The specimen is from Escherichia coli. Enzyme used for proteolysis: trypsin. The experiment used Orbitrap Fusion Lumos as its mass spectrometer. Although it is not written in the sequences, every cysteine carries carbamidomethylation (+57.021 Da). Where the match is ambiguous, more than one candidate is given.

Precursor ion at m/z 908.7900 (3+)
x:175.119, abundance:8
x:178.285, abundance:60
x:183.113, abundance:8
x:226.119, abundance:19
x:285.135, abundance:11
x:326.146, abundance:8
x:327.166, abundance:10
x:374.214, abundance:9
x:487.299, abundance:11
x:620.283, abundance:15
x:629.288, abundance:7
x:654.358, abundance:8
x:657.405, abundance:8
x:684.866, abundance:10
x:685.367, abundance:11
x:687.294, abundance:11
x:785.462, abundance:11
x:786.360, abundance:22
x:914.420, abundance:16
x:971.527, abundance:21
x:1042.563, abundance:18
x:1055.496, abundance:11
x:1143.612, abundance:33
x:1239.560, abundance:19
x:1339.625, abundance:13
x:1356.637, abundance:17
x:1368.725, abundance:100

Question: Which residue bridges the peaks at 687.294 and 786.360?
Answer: A gap of 99.066 fits valine (V), residue mass 99.068.

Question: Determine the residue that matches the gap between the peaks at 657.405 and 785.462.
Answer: The interval measures 128.057 and matches glutamine (Q), residue mass 128.059.

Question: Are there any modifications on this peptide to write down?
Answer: None.

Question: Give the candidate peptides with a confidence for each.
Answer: HFIECVQNQTVPQTAGEQAVLAQR (99%)

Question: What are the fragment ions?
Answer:
175.119	y1
374.214	y3
487.299	y4
657.405	y6
785.462	y7
971.527	y9
1042.563	y10
1143.612	y11
1368.725	y13
684.866	y13(2+)
285.135	b2
687.294	b5
786.360	b6
914.420	b7
629.288	b10(2+)
1356.637	b11
1239.560	b10-H2O
620.283	b10-H2O(2+)
226.119	int(PQ)
327.166	int(PQT)
685.367	y13(2+) M+1

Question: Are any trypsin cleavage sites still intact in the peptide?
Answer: The peptide contains none.

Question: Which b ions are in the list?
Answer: b2, b5, b6, b7, b10 and b11.

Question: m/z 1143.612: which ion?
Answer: The ion observed at m/z 1143.612 is y11. It represents the last 11 residues (TAGEQAVLAQR), charge 1+.

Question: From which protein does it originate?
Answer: Putative oxidoreductase YceM (yceM, P75931), residues 272 to 295.